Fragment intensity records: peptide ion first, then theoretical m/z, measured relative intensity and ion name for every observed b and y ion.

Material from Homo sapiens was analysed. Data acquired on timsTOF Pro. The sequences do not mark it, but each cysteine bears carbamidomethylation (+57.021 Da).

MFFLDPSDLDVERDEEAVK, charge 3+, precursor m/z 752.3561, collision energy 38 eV
423.719	64	y7²⁺
426.185	21	b3
575.304	42	y5
651.830	71	y11²⁺
654.296	56	b5
690.330	35	y6
709.344	62	y12²⁺
752.860	62	y13²⁺
801.386	49	y14²⁺
846.432	47	y7
858.900	100	y15²⁺
915.442	47	y16²⁺
988.976	60	y17²⁺
1074.543	39	y9
1302.654	19	y11

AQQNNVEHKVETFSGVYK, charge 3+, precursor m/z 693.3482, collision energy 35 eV
310.176	37	y2
553.298	29	y5
579.314	100	y10²⁺
712.364	48	y12²⁺
763.373	66	b13²⁺
801.414	88	y7
875.942	56	y15²⁺
930.457	42	y8
939.971	79	y16²⁺

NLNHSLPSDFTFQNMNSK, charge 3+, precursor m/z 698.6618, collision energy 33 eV
342.177	50	b3
434.703	56	y7²⁺
479.228	57	y4
479.236	69	b4
593.271	81	y5
679.352	100	b6
721.330	54	y6
751.357	46	b13²⁺
868.398	37	y7
969.446	54	y8
978.464	43	b9

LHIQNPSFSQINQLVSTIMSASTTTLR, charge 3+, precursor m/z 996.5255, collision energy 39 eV
251.150	32	b2
389.251	24	y3
469.248	74	b8²⁺
490.298	26	y4
576.793	34	b10²⁺
591.346	15	y5
606.336	20	b5
633.336	43	b11²⁺
678.378	58	y6
684.364	33	y13²⁺
690.357	36	b12²⁺
749.415	30	y7
754.386	27	b13²⁺
790.421	23	b7
804.935	29	y15²⁺
810.928	90	b14²⁺
836.447	100	y8
860.462	74	b15²⁺
861.956	31	y16²⁺
903.979	44	b16²⁺
937.489	19	b8
954.502	24	b17²⁺
967.488	59	y9
982.528	47	y18²⁺
1011.044	9	b18²⁺
1024.521	28	b9
1026.044	8	y19²⁺
1076.565	8	b19²⁺
1080.572	15	y10
1120.081	25	b20²⁺
1152.580	19	b10
1155.599	29	b21²⁺
1181.620	12	y11
1199.115	19	b22²⁺
1265.664	11	b11
1268.651	38	y12
1367.720	16	y13
1480.804	4	y14

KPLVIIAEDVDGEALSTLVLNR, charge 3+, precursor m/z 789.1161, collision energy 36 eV
289.162	68	y2
358.227	100	y6²⁺
402.246	48	y3
438.307	77	b4
490.295	54	b9²⁺
501.314	57	y4
551.392	34	b5
586.835	51	y11²⁺
597.342	62	b11²⁺
614.398	75	y5
625.853	84	b12²⁺
664.476	55	b6
690.374	96	b13²⁺
693.883	38	y13²⁺
715.446	52	y6
725.893	54	b14²⁺
802.478	81	y7
864.555	28	b8
876.475	6	b17²⁺
915.562	39	y8
979.582	12	b9
982.551	37	b19²⁺
986.599	53	y9
1078.651	38	b10
1193.678	6	b11
1250.699	36	b12
1287.690	69	y12

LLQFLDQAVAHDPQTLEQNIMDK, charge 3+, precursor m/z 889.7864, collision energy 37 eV
355.234	69	b3
615.386	73	b5
620.307	44	y5
658.829	83	y11²⁺
676.354	65	b12²⁺
748.366	41	y6
788.910	39	b14²⁺
820.391	100	y14²⁺
877.408	72	y7
905.444	7	y16²⁺
1026.986	62	y18²⁺
1028.578	80	b9
1083.528	55	y19²⁺
1157.063	23	y20²⁺
1221.092	54	y21²⁺
1316.651	27	y11

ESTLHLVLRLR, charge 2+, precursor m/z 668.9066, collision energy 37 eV
318.130	27	b3
431.214	76	b4
568.273	100	b5
656.457	94	y5
780.425	70	b7
1049.610	43	b9

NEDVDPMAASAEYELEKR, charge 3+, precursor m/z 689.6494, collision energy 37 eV
303.214	57	y2
359.120	100	b3
483.748	55	y7²⁺
545.341	59	y4
598.301	65	y10²⁺
674.383	24	y5
747.867	28	y13²⁺
837.446	51	y6
966.489	29	y7
1037.526	16	y8
1124.558	20	y9
1195.595	45	y10
1266.632	45	y11

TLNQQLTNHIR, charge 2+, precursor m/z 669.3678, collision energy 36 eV
288.203	60	y2
329.182	59	b3
425.262	51	y3
457.241	100	b4
539.305	65	y4
640.353	76	y5
753.437	75	y6
881.495	71	y7
1009.554	38	y8
1123.597	11	y9
1163.617	62	b10

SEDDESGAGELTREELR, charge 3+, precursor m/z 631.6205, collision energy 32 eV
217.082	44	b2
458.764	69	y7²⁺
546.288	53	y4
615.826	90	y11²⁺
659.341	72	y12²⁺
723.863	94	y13²⁺
781.376	72	y14²⁺
838.890	100	y15²⁺

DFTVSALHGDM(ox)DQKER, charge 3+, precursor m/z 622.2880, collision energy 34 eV
338.175	58	y5²⁺
432.257	88	y3
560.315	44	y4
566.246	73	y9²⁺
622.788	78	y10²⁺
658.307	11	y11²⁺
701.823	100	y12²⁺
751.357	79	y13²⁺
801.881	53	y14²⁺
822.377	27	y6
928.452	40	b9
937.404	64	y7
994.426	58	y8
1131.485	74	y9
1244.569	35	y10

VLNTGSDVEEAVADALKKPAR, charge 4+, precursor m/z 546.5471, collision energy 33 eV
300.203	82	y5²⁺
327.203	7	b3
343.209	58	y3
428.250	80	b4
471.304	56	y4
485.296	55	y9²⁺
534.830	100	y10²⁺
570.348	68	y11²⁺
572.304	29	b6
599.399	42	y5
634.870	71	y12²⁺
687.331	48	b7
699.391	7	y13²⁺
712.483	27	y6
783.520	58	y7
786.399	16	b8
849.955	38	y16²⁺
898.547	44	y8
969.584	23	y9
1068.652	39	y10